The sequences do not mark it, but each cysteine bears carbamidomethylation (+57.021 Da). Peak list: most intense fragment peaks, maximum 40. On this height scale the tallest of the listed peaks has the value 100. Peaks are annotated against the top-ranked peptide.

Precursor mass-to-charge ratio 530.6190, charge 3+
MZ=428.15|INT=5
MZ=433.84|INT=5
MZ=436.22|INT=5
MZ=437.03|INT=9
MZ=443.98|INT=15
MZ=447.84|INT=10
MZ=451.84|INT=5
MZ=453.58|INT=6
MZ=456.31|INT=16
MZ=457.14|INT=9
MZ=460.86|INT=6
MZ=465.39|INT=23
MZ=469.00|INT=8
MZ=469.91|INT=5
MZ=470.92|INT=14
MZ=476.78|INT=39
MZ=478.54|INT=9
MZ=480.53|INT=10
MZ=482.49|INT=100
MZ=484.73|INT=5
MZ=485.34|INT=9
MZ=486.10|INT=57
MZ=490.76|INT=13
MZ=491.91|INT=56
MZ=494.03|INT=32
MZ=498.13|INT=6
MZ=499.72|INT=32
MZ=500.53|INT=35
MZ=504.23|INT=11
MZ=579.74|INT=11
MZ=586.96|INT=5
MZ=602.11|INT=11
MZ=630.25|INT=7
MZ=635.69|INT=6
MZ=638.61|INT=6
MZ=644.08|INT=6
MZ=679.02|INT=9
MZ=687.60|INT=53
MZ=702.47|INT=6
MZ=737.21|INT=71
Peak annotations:
702.47: y13++
602.11: b11++
687.60: b13++ +GN
737.21: b14++ +V
491.91: b14+++
Ranking:
1. DAQGRKMSKSLGNVV [0.90]
Modifications: none
Calculated mass: 1588.8355 Da
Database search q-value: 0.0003
Taxon: Schizosaccharomyces pombe
Order not fixed by the main ion series: D1-A2, Q3-L11, G12-N13

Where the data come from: Origin (species): Schizosaccharomyces pombe OY26. Experimental condition: strain: oy26; material: whole cell lysate; extract: in-gel digest with AspN. Digestion: Asp-N. Fragment spectra were generated by CID and measured on LTQ Orbitrap Elite. Low-resolution MS/MS; allow 0.5 m/z on fragment masses.